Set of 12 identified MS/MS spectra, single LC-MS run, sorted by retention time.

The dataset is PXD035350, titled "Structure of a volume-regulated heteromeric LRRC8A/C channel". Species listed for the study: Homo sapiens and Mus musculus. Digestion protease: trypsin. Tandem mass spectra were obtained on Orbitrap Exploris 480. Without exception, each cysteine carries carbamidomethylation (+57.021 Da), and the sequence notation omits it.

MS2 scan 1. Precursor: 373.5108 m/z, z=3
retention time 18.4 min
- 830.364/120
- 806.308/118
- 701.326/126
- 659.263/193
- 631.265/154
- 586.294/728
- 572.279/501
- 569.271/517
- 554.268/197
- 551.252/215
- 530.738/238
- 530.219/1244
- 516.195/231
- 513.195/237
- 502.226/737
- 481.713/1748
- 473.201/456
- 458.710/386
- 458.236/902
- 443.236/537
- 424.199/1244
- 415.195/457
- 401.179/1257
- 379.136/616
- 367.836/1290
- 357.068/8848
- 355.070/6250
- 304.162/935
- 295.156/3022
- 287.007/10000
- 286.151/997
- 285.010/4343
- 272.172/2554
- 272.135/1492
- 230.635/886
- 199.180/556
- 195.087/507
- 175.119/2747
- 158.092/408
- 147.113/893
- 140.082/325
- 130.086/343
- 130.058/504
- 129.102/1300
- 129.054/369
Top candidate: RDEEERER (0.99)
Monoisotopic mass: 1117.5112 Da | Share of listed intensity explained: 34% | Bond coverage: 7 of 7 | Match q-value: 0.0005
Fragment matches: y4++ (295.156), y1+ (175.119), y7++ (481.713), b2+ (272.135), parent-NH3+++ (367.836), b3+ (401.179), y6++ (424.199), b4+ (530.219), y2-H2O+ (286.151), y2+ (304.162), y3++ (230.635), a4+ (502.226), y3-NH3+ (443.236), y4-NH3+ (572.279), y6-H2O++ (415.195), y7-NH3++ (473.201), y1-NH3+ (158.092), b4-NH3+ (513.195), b5+ (659.263), a5+ (631.265), y5-NH3+ (701.326), y6-NH3+ (830.364)

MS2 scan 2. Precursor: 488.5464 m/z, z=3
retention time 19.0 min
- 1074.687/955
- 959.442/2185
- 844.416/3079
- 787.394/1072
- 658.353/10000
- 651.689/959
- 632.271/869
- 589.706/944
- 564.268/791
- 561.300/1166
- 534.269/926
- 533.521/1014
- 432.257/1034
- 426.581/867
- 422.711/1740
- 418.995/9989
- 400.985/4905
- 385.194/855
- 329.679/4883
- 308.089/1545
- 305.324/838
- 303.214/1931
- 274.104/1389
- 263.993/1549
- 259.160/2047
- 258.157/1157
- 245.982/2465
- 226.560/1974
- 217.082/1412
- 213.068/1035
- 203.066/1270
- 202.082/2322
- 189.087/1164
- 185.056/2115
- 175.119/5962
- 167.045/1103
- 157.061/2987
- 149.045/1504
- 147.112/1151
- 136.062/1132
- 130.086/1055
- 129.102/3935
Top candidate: SNDSTDGEPEEKR (0.99)
Monoisotopic mass: 1462.6172 Da | Share of listed intensity explained: 48% | Bond coverage: 9 of 12 | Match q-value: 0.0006
Fragment matches: y5+ (658.353), y1+ (175.119), y5++ (329.679), y7+ (844.416), b2+ (202.082), y8+ (959.442), b2-NH3+ (185.056), y2+ (303.214), y7++ (422.711), internal TD (217.082), internal TDG (274.104), internal DS (203.066), y4+ (561.300), internal ST (189.087), y6+ (787.394), y3+ (432.257), y6-H2O++ (385.194)

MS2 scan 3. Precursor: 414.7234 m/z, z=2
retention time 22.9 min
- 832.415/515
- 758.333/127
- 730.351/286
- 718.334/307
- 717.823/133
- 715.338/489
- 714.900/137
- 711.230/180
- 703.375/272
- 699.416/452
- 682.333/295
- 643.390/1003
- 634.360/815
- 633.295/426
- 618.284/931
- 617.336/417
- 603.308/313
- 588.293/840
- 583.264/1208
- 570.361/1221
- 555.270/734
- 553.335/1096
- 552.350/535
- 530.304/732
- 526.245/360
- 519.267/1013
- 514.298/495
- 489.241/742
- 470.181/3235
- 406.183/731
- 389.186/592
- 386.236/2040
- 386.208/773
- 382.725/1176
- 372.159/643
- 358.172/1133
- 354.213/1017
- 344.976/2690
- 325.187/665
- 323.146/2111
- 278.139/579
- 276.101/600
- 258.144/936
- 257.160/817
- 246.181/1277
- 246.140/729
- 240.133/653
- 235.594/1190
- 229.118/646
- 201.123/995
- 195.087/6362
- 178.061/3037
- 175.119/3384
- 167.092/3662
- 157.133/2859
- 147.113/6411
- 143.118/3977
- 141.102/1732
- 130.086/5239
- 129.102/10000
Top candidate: GHQM[+15.9949]LVK (0.99)
Monoisotopic mass: 827.4324 Da | Share of listed intensity explained: 57% | Bond coverage: 6 of 6 | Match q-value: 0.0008
Fragment matches: y1-H2O+ (129.102), y1+ (147.113), b2+ (195.087), y1-NH3+ (130.086), a2+ (167.092), b4+ (470.181), b3+ (323.146), y2+ (246.181), y5-CH4SO+ (570.361), b5+ (583.264), b4++ (235.594), parent-CH4SO++ (382.725), y6-CH4SO++ (354.213), b5-CH4SO+ (519.267), y5+ (634.360), y6++ (386.208), a5+ (555.270), b4-CH4SO+ (406.183), internal QM[+15.9949]L (389.186), y5-NH3+ (617.336), internal HQM[+15.9949]L (526.245), b6+ (682.333)

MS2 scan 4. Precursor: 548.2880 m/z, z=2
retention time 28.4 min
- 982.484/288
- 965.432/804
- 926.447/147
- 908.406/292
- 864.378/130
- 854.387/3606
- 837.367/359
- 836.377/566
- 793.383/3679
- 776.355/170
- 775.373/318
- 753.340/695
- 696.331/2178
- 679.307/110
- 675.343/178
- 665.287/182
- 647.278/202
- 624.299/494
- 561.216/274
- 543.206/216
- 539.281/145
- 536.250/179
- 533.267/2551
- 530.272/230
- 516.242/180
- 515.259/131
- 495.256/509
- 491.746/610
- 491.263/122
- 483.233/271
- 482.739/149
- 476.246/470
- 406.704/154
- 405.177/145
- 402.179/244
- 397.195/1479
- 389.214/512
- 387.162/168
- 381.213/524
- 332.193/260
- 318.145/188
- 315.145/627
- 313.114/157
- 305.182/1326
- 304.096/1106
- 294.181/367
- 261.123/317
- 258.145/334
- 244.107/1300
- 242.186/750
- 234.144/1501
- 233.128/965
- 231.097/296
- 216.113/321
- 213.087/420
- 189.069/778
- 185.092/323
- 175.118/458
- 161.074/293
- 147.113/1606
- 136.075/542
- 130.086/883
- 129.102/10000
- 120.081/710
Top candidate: LKTEENSFK (0.99)
Monoisotopic mass: 1094.5608 Da | Share of listed intensity explained: 46% | Bond coverage: 8 of 8 | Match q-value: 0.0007 | From protein: Kinetochore protein Nuf2 (NUF2, Q9BZD4)
Fragment matches: y1-H2O+ (129.102), y7+ (854.387), y1+ (147.113), y1-NH3+ (130.086), b2+ (242.186), imm(F) (120.081), y6+ (753.340), y8++ (491.746), y7-H2O+ (836.377), y3+ (381.213), y4+ (495.256), y5+ (624.299), y2+ (294.181), y7-NH3+ (837.367), y8+ (982.484), y8-NH3++ (483.233), y8-H2O++ (482.739), parent-H2O++ (539.281)

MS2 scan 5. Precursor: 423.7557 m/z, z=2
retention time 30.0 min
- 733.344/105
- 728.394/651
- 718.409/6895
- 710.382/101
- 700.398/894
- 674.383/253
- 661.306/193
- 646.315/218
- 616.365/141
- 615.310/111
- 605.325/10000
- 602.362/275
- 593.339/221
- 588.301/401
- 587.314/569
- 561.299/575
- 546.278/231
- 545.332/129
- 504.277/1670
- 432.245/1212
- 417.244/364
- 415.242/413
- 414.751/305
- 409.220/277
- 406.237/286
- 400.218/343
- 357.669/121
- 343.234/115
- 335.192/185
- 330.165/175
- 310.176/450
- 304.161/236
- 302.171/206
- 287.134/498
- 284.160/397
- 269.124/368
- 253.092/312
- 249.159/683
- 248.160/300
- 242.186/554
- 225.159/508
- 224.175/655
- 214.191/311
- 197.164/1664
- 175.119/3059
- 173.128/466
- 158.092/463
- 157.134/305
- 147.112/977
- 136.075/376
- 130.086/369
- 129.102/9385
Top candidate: KLTSLER (0.99)
Monoisotopic mass: 845.4971 Da | Share of listed intensity explained: 58% | Bond coverage: 6 of 6 | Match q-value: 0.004
Fragment matches: y5+ (605.325), y6+ (718.409), y1+ (175.119), y4+ (504.277), y6-H2O+ (700.398), b2-H2O+ (224.175), y5-H2O+ (587.314), b2+ (242.186), b2-NH3+ (225.159), y2-NH3+ (287.134), y1-NH3+ (158.092), parent-NH3++ (415.242), y5-NH3+ (588.301), internal LTS-H2O (284.160), y3+ (417.244), y3-NH3+ (400.218), a2+ (214.191), parent-H2O++ (414.751), y2+ (304.161), internal LTS (302.171), internal SLE (330.165), b3+ (343.234)

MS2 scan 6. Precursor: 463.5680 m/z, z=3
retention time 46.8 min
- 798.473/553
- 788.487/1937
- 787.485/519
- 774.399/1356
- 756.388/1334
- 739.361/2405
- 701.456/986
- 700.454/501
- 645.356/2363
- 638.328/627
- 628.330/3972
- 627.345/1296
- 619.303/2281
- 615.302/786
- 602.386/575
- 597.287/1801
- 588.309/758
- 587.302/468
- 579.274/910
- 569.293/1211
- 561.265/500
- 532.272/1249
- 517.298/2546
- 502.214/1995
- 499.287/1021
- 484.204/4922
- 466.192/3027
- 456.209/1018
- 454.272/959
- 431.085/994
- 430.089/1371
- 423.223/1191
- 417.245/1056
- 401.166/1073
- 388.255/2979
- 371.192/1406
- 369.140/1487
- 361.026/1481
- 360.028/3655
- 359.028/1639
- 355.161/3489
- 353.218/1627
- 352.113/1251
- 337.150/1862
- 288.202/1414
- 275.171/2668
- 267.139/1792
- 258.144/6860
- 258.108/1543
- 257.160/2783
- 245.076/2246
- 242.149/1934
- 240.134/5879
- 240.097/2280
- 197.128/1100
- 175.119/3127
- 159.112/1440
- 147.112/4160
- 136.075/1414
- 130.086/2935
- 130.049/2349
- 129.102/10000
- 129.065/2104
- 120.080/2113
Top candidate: EKDELEQELQK (0.99)
Monoisotopic mass: 1387.6831 Da | Share of listed intensity explained: 57% | Bond coverage: 8 of 10 | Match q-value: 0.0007
Fragment matches: y1-H2O+ (129.102), b2+ (258.144), b2-H2O+ (240.134), b4-H2O+ (484.204), y1+ (147.112), y5-NH3+ (628.330), b3-H2O+ (355.161), y3+ (388.255), y1-NH3+ (130.086), y2-H2O+ (257.160), y2+ (275.171), y4+ (517.298), y5+ (645.356), internal EQ-H2O (240.097), internal DE (245.076), b4+ (502.214), internal LQ (242.149), b5-H2O+ (597.287), internal EQ (258.108), internal LEQ (371.192), y6+ (774.399), y6-H2O+ (756.388), y5-H2O+ (627.345), y4-H2O+ (499.287), b5+ (615.302), a5+ (587.302)

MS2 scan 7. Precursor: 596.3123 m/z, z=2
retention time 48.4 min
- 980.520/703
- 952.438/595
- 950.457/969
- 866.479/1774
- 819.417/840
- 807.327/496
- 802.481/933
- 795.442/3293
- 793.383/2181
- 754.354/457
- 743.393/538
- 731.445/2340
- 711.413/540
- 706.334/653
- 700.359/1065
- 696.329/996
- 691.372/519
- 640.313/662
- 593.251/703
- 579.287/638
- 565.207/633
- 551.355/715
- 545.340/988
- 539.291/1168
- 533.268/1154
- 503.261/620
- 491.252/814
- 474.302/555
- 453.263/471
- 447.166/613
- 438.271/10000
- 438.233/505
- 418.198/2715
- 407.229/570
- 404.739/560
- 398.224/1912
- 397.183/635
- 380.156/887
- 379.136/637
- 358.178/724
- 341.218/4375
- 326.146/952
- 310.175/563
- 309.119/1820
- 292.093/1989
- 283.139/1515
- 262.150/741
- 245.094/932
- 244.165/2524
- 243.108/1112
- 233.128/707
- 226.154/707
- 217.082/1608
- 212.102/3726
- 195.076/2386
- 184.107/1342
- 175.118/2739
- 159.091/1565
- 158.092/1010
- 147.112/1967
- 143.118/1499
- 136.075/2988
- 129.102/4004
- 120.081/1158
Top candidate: NPNAPM[+15.9949]LPPPK (0.99)
Monoisotopic mass: 1190.6118 Da | Share of listed intensity explained: 57% | Bond coverage: 9 of 10 | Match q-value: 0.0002
Fragment matches: y4+ (438.271), y3+ (341.218), y1-H2O+ (129.102), b2+ (212.102), y7+ (795.442), y2+ (244.165), b2-NH3+ (195.076), y7-CH4SO+ (731.445), y1+ (147.112), y7++ (398.224), b3-NH3+ (309.119), y8+ (866.479), internal PNA (283.139), a2+ (184.107), y10++ (539.291), b3+ (326.146), y8-CH4SO+ (802.481), internal PM[+15.9949] (245.094), b4-NH3+ (380.156), internal PM[+15.9949]L (358.178), y5+ (551.355), y2-H2O+ (226.154), y9+ (980.520), internal PNAPM[+15.9949]L (640.313), b4+ (397.183), b7+ (754.354)

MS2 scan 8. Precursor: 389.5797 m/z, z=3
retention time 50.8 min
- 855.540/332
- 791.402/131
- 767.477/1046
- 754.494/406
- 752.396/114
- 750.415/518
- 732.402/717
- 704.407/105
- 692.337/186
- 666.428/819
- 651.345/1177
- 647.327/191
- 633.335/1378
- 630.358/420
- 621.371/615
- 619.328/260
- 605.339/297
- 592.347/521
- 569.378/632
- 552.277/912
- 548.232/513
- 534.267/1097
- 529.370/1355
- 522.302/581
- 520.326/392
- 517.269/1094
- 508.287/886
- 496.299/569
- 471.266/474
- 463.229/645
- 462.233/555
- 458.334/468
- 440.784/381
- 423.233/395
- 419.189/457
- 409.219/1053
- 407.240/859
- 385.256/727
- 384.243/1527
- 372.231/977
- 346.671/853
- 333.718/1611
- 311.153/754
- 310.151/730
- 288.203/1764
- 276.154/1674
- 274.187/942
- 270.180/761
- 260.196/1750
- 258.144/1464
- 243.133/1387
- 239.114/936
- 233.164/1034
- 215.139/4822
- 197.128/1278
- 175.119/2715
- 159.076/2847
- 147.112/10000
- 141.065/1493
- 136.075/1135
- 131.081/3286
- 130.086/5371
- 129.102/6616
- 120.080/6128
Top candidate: LTPTGKAIPIR (0.90)
Monoisotopic mass: 1165.7183 Da | Share of listed intensity explained: 15% | Bond coverage: 7 of 10 | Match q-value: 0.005 | From protein: Acetyl-CoA carboxylase 1 (ACACA, Q13085)
Fragment matches: b2+ (215.139), y1+ (175.119), y2+ (288.203), b2-H2O+ (197.128), y3+ (385.256), y5+ (569.378), y7+ (754.494), y8+ (855.540)
Another precursor seems to contribute: GTEITHAVVIK, charge 3, m/z 389.90; its peaks: y1+ (147.112), b2+ (159.076), y2+ (260.196), y4+ (458.334), y5+ (529.370), y6+ (666.428), y7+ (767.477)

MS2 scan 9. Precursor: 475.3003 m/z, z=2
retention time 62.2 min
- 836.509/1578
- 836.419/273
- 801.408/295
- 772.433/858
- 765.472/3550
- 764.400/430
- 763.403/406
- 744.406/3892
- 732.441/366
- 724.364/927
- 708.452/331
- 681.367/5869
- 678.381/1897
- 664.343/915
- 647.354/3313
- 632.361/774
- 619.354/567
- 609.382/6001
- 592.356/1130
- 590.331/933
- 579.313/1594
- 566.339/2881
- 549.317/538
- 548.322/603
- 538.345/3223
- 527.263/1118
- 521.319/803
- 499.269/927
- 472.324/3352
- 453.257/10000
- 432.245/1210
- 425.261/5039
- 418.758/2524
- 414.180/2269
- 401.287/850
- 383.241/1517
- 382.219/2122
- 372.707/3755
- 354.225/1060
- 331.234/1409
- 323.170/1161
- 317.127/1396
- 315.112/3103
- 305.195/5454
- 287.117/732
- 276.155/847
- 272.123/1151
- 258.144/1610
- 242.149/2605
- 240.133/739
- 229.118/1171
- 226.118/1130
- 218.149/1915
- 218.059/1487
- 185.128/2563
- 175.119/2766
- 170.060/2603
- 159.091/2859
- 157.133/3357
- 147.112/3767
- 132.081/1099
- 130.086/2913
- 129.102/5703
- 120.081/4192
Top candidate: LAGVHALLR (0.99)
Monoisotopic mass: 948.5869 Da | Share of listed intensity explained: 28% | Bond coverage: 7 of 8 | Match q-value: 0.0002
Fragment matches: y5+ (609.382), y5++ (305.195), y7+ (765.472), a2+ (157.133), y4+ (472.324), y1+ (175.119), b3+ (242.149), b2+ (185.128), y8++ (418.758), y8+ (836.509), y7++ (383.241), y5-NH3+ (592.356), y3+ (401.287), a6+ (521.319), b6+ (549.317), y6+ (708.452)
Another precursor seems to contribute: RPGAALDPGCVLAK, charge 3, m/z 475.59; its peaks: y1+ (147.112), y2+ (218.149), y3+ (331.234), b4+ (382.219), b5+ (453.257), b6+ (566.339), y5+ (590.331), y6+ (647.354), b7+ (681.367), y7+ (744.406)

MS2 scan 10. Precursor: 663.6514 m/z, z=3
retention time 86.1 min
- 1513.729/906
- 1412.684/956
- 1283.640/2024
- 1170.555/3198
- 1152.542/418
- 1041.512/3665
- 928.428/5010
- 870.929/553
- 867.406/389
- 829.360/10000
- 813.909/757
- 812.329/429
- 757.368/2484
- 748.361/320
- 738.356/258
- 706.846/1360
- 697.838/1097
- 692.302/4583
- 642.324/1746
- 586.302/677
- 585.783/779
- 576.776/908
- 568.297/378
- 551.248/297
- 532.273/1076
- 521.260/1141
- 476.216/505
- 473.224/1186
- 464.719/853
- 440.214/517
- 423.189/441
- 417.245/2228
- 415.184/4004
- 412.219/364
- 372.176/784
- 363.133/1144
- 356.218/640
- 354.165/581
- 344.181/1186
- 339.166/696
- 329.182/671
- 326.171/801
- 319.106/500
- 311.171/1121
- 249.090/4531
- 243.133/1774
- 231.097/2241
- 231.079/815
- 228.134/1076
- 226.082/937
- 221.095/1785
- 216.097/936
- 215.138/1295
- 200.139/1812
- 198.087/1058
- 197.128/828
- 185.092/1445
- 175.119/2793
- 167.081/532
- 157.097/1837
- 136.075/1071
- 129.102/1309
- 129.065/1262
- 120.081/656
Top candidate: M[+15.9949]TNLTELELVHCDLER (0.99)
Monoisotopic mass: 1987.9343 Da | Share of listed intensity explained: 87% | Bond coverage: 13 of 15 | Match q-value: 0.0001
Fragment matches: y6+ (829.360), y7+ (928.428), y5+ (692.302), b2+ (249.090), y6++ (415.184), y8+ (1041.512), y9+ (1170.555), y1+ (175.119), y12++ (757.368), internal TE (231.097), y3+ (417.245), y10+ (1283.640), internal NL-CO (200.139), a2+ (221.095), internal EL (243.133), y10++ (642.324), b2-CH4SO+ (185.092), y11++ (706.846), internal LT (215.138), internal LTE (344.181), internal TELE (473.224), b3+ (363.133), y8++ (521.260), internal TNL-H2O (311.171), y11-H2O++ (697.838), internal NL (228.134), y4+ (532.273), internal TN-H2O (198.087), y11+ (1412.684), internal TN (216.097), y9-H2O++ (576.776), y12+ (1513.729), y7++ (464.719), internal LT-H2O (197.128), b2-H2O+ (231.079), internal LTE-H2O (326.171), internal ELE (372.176), y9++ (585.783), y13++ (813.909), internal TNL (329.182), internal LEL (356.218), internal ELE-H2O (354.165), y14++ (870.929), b4+ (476.216), y6-NH3+ (812.329), y9-H2O+ (1152.542), b4-CH4SO+ (412.219), y12-H2O++ (748.361)

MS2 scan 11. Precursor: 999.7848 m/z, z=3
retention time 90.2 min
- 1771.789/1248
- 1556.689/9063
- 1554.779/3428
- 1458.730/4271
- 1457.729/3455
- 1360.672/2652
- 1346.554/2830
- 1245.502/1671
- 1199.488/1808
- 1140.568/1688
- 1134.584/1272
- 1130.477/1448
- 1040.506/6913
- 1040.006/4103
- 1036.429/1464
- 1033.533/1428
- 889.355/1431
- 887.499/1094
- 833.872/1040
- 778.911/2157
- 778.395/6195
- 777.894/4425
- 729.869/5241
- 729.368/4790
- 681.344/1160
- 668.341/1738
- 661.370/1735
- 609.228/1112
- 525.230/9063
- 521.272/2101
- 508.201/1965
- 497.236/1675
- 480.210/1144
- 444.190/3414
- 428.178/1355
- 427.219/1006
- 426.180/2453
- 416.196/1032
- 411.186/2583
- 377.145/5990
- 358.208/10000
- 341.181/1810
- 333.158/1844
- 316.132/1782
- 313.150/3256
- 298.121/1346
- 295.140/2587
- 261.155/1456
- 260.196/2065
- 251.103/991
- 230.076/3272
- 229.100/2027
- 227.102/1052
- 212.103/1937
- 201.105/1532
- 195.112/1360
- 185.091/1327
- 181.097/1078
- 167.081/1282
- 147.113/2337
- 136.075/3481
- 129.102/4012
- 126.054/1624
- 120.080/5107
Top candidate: NDFYSYEPPSENPPPETGESVCLQLK (0.90)
Monoisotopic mass: 2996.3386 Da | Share of listed intensity explained: 52% | Bond coverage: 11 of 25 | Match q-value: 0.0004 | From protein: Programmed cell death protein 2 (PDCD2, Q16342)
Fragment matches: internal PPSEN (525.230), y19++ isotope (1040.506), y14++ isotope (778.395), b3+ (377.145), y13++ isotope (729.869), imm(F) (120.080), y13++ (729.368), y14++ (777.894), y13+ isotope (1458.730), y19++ (1040.006), y1-H2O+ (129.102), imm(Y) (136.075), y13+ (1457.729), y14+ (1554.779), b2+ (230.076), y12+ (1360.672), internal EPPS (411.186), y1+ (147.113), y2+ (260.196), y5+ (661.370), y9+ (1033.533), internal PSEN (428.178), y10+ (1134.584), b5-H2O+ (609.228)

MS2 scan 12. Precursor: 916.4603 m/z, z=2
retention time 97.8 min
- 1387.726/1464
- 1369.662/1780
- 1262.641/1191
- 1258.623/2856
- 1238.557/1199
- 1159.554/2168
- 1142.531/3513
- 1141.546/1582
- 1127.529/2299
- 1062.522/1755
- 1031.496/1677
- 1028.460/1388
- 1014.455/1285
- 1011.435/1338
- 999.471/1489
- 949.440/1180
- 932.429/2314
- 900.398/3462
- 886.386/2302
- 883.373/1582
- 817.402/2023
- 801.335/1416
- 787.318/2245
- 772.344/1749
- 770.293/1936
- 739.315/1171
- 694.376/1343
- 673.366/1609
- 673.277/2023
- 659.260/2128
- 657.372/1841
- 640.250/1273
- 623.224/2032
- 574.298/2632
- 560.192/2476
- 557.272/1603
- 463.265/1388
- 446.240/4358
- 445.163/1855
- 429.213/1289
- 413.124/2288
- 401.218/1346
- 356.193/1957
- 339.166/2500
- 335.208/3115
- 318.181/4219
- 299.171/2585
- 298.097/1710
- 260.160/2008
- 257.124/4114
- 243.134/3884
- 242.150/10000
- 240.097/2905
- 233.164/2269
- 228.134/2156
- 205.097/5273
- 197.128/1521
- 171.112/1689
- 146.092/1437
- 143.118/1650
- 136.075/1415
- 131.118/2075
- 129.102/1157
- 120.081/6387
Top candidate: LQNAMTESGVMLREPR (0.90)
Monoisotopic mass: 1830.9080 Da | Share of listed intensity explained: 14% | Bond coverage: 5 of 15 | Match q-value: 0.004 | From protein: Large ribosomal subunit protein uL18m (Mrpl18, Q9CQL5)
Fragment matches: b2+ (242.150), b3-NH3+ (339.166), b9+ (932.429), b3+ (356.193), b10+ (1031.496), y3+ (401.218), b10-NH3+ (1014.455)